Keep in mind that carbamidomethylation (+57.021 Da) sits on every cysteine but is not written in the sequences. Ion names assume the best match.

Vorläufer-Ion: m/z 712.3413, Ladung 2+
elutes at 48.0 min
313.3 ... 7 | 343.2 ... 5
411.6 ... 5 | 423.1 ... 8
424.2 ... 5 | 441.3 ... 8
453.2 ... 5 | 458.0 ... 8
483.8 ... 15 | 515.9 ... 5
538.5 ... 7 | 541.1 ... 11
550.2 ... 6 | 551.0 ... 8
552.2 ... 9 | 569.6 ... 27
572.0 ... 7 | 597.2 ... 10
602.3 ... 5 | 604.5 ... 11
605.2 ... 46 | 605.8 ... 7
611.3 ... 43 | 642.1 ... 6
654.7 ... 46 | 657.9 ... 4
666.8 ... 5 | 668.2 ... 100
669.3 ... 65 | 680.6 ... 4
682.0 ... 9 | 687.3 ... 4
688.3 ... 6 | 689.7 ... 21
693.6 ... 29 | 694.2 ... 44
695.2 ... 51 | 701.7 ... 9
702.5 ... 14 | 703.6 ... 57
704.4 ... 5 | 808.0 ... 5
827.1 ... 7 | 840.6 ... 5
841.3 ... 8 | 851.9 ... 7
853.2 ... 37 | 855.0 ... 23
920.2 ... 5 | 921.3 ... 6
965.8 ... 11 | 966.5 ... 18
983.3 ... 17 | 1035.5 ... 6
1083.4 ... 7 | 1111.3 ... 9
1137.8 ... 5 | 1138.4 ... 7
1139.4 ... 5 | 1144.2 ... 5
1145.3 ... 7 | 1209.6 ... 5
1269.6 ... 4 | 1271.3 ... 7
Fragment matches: y3 at 441.3; y6 at 853.2; y7 at 966.5; y7 2+ at 483.8; y8 2+ at 541.1; y9 at 1138.4; y9 2+ at 569.6; y10 at 1209.6; y10 2+ at 605.2; y11 2+ at 654.7; b4 at 343.2; b5 at 458.0; b9 at 983.3; b10 at 1111.3; b11 at 1271.3; y3-H2O at 423.1; y4-H2O at 551.0; y4-NH3 at 552.2; y5-H2O at 688.3; a10 at 1083.4; p-H2O 2+ at 703.6; y9 isotope at 1139.4
Rank 1: DVAGDIFHQQCK(+6.02) 99%
Formula: C54[13C]6H92N18O20S
Calculated monoisotopic mass: 1422.6657 Da
Backbone bonds with an ion: 9 of 11
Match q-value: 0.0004
Protein: Glucose-6-phosphate 1-dehydrogenase X (G6pdx, Q00612)
Neutral mass: 1422.668 Da
Residues whose order the peaks leave open: F7-Q9

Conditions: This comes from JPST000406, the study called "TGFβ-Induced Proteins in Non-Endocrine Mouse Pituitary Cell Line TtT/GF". Sample: Mus musculus. Sample details: strain: TtT/GF; material: cultured cells; silac mix: vehicle (light) and TGFβ (heavy); fraction: fraction 7. The sample was digested using trypsin. Analysis was carried out on LTQ Orbitrap. Fragment masses are of low resolution, good to about 0.5 m/z.